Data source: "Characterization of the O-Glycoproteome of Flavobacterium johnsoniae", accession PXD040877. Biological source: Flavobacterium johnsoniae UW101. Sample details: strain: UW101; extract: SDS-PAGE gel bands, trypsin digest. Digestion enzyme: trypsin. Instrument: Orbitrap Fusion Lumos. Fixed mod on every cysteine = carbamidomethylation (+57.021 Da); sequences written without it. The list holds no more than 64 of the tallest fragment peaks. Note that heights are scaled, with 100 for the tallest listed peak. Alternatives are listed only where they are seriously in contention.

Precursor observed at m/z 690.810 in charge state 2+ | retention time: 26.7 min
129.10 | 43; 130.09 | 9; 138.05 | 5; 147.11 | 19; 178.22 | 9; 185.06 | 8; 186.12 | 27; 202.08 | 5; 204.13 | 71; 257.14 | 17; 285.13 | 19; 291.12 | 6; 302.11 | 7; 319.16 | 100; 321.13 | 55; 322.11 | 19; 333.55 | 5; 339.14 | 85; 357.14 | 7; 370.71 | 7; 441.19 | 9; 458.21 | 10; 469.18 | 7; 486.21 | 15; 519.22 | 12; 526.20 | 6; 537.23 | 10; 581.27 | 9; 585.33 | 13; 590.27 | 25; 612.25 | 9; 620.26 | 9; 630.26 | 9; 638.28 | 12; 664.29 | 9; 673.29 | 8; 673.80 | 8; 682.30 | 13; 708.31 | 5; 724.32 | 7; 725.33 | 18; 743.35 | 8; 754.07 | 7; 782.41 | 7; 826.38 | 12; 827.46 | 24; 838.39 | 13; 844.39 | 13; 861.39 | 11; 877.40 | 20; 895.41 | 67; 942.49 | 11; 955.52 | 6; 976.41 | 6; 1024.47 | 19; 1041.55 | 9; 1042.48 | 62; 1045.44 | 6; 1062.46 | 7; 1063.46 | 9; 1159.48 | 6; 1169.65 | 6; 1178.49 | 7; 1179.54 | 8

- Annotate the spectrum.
  129.10 y1-H2O; 130.09 y1-NH3; 147.11 y1; 185.06 b2-NH3; 186.12 y2-H2O; 202.08 b2; 204.13 y2; 257.14 int HF-CO; 285.13 int HF; 319.16 y3; 321.13 b3-H2O; 322.11 b3-NH3; 339.14 b3; 458.21 a4; 469.18 b4-NH3; 486.21 b4; 519.22 y4-H2O; 526.20 b5-NH3; 537.23 y4; 581.27 y10-H2O++; 590.27 y10++; 612.25 b6-H2O; 620.26 y5-H2O; 630.26 b6; 638.28 y5; 682.30 p-NH3++; 725.33 b7-H2O; 743.35 b7; 826.38 b8-H2O; 838.39 y7; 844.39 b8; 877.40 y8-H2O; 895.41 y8; 1024.47 y9-H2O; 1042.48 y9; 1045.44 b9-NH3; 1062.46 b9; 1063.46 b9 13C; 1159.48 b10-H2O; 1179.54 y10

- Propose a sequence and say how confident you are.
  SNHFGSLTW(diox)DGK (90%)

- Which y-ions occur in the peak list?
  y1, y2, y3, y4, y5, y7, y8, y9 and y10.

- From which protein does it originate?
  Cell shape-determining protein MreC (Fjoh_1457, A5FJX7), residues 174 to 185.